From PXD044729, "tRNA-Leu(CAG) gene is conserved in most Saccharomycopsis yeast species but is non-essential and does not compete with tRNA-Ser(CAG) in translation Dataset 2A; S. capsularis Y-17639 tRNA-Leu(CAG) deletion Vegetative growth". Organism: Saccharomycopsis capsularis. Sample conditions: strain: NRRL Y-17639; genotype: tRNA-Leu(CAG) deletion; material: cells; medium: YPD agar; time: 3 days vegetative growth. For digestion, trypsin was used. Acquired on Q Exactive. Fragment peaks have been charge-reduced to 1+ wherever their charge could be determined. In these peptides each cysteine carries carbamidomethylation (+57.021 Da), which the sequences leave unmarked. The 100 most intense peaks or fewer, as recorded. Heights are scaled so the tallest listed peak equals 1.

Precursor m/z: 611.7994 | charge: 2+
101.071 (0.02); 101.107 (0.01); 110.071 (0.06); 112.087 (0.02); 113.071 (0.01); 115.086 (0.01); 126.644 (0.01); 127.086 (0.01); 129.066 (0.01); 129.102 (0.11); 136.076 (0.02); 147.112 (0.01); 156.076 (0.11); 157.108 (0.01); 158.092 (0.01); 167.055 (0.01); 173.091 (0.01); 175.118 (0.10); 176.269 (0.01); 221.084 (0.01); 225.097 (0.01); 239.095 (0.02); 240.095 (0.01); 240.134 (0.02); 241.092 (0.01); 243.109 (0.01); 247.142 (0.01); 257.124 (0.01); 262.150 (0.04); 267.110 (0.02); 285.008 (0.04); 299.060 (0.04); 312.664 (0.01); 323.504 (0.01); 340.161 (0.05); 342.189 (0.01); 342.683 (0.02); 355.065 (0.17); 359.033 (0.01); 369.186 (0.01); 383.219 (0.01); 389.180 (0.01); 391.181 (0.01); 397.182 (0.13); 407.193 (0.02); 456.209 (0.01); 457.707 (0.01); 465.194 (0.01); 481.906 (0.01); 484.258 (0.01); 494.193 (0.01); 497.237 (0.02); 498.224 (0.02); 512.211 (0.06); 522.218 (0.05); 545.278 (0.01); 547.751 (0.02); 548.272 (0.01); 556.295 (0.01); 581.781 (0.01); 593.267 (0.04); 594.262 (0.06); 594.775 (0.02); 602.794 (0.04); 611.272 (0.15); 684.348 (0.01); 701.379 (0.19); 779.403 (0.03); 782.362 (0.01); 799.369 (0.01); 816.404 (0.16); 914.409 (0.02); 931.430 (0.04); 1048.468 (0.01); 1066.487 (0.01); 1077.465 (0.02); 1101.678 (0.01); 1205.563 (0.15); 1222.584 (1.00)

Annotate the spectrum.
| m/z | ion |
|---|---|
| 1222.584 | precursor |
| 701.379 | y5 |
| 816.404 | y6 |
| 175.118 | y1 |
| 522.218 | b4 |
| 602.794 | precursor-H2O++ |
| 931.430 | y7 |
| 1077.465 | y8-NH3 |
| 136.076 | Y immonium |
| 112.087 | R-NH3 immonium |
| 547.751 | y8++ |
| 101.071 | Q immonium |
| 407.193 | b3 |
| 914.409 | y7-NH3 |
| 342.683 | y5-NH3++ |
| 1048.468 | b8 |
| 684.348 | y5-NH3 |
| 158.092 | y1-NH3 |
| 457.707 | y7-NH3++ |
| 101.107 | a1 |
| 556.295 | y4-NH3 |
| 389.180 | b3-H2O |
| 157.108 | y1-H2O |

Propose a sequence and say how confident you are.
KYDDQQNRR
Conf.: very strong